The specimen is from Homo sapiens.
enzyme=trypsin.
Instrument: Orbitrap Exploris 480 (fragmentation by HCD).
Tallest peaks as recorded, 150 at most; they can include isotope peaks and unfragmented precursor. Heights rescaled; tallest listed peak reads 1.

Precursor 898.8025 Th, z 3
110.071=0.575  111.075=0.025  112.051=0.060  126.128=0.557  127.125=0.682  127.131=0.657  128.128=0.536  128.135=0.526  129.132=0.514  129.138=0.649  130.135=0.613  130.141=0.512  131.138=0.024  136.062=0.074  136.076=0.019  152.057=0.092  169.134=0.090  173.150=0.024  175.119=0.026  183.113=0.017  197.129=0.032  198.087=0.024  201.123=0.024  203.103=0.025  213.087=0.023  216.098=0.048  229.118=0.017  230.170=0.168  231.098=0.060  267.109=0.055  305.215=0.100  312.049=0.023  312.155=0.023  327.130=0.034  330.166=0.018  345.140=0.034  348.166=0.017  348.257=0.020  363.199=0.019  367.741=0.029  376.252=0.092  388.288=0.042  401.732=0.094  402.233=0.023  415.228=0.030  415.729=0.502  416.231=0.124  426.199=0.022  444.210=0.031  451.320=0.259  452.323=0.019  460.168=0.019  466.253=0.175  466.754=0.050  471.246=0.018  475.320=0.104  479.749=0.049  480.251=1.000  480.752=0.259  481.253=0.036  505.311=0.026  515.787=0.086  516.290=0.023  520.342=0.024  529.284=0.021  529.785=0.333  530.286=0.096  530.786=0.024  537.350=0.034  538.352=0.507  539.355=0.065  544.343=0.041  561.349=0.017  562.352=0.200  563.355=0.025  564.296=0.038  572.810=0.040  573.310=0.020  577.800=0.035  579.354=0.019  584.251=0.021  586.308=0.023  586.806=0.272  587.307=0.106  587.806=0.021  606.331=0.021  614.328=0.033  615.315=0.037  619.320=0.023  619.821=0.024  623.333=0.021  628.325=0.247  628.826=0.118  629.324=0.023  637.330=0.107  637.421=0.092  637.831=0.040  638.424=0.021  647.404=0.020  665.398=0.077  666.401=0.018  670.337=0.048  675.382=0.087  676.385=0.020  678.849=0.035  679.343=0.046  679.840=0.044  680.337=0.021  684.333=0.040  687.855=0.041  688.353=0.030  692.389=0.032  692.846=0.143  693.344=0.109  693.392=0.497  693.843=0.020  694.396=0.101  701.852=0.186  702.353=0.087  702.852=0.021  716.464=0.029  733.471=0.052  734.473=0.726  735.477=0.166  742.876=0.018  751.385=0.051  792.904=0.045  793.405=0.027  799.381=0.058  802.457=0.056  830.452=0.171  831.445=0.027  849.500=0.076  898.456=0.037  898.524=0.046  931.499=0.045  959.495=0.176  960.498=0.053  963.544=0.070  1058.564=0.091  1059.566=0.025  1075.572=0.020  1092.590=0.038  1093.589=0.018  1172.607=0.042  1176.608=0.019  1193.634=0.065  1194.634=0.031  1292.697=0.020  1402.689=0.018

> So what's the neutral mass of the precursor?
Mass (neutral) 2693.386 Da, computed as (m/z − 1.00728) × 3.

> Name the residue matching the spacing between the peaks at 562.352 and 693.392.
gap=131.040; residue=methionine (M); residue mass=131.040

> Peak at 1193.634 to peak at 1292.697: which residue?
Difference 99.063, in line with valine (V) (residue mass 99.068).

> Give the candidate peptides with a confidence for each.
1. [TMTpro]-AVSMHEVNTEVTENDPVSK[TMTpro] (0.99)

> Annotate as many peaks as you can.
110.071,Imm-H
111.075,Imm-H M+1
126.128,reporter ion
127.125,reporter ion
127.131,reporter ion
128.128,reporter ion
128.135,reporter ion
129.132,reporter ion
129.138,reporter ion
130.135,reporter ion
130.141,reporter ion
131.138,reporter ion
169.134,PV-CO internal
183.113,VT-H2O internal
197.129,PV internal
198.087,NT-H2O internal
201.123,VT internal
203.103,TE-CO internal
213.087,DP internal
216.098,NT internal
229.118,EV internal
231.098,TE internal
267.109,HE internal
305.215,cleaved tag
312.155,DPV internal
327.130,NDP internal
330.166,TEV internal
345.140,NTE internal
348.257,a1
367.741,y4²⁺
376.252,b1
415.729,b5²⁺
416.231,b5²⁺ M+1
426.199,NDPV internal
444.210,EVNT internal
451.320,y1
452.323,y1 M+1
460.168,TEND internal
471.246,b6-H2O²⁺
475.320,b2
480.251,b6²⁺
480.752,b6²⁺ M+1
481.253,b6²⁺ M+2
520.342,y2-H2O
529.785,b7²⁺
530.286,b7²⁺ M+1
530.786,b7²⁺ M+2
538.352,y2
539.355,y2 M+1
544.343,b3-H2O
562.352,b3
563.355,b3 M+1
577.800,b8-H2O²⁺
586.806,b8²⁺
587.307,b8²⁺ M+1
587.806,b8²⁺ M+2
628.325,b9-H2O²⁺
628.826,b9-H2O²⁺ M+1
629.324,b9-H2O²⁺ M+2
637.330,b9²⁺
637.421,y3
637.831,b9²⁺ M+1
638.424,y3 M+1
665.398,a4
666.401,a4 M+1
675.382,b4-H2O
676.385,b4-H2O M+1
692.846,b10-H2O²⁺
693.344,b10-H2O²⁺ M+1
693.392,b4
693.843,b10-H2O²⁺ M+2
694.396,b4 M+1
701.852,b10²⁺
702.353,b10²⁺ M+1
702.852,b10²⁺ M+2
716.464,y4-H2O
734.473,y4
735.477,y4 M+1
742.876,b11-NH3²⁺
751.385,b11²⁺
792.904,b12-H2O²⁺
793.405,b12-H2O²⁺ M+1
802.457,a5
830.452,b5
849.500,y5
931.499,a6
959.495,b6
960.498,b6 M+1
963.544,y6
1058.564,b7
1059.566,b7 M+1
1092.590,y7
1093.589,y7 M+1
1172.607,b8
1176.608,y8-NH3
1193.634,y8
1194.634,y8 M+1
1292.697,y9
1402.689,b10

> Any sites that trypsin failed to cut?
None were missed.

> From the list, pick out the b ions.
b1, b2, b3, b4, b5, b6, b7, b8, b9, b10 and b11.

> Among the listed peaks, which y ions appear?
y1, y2, y3, y4, y5, y6, y7, y8 and y9.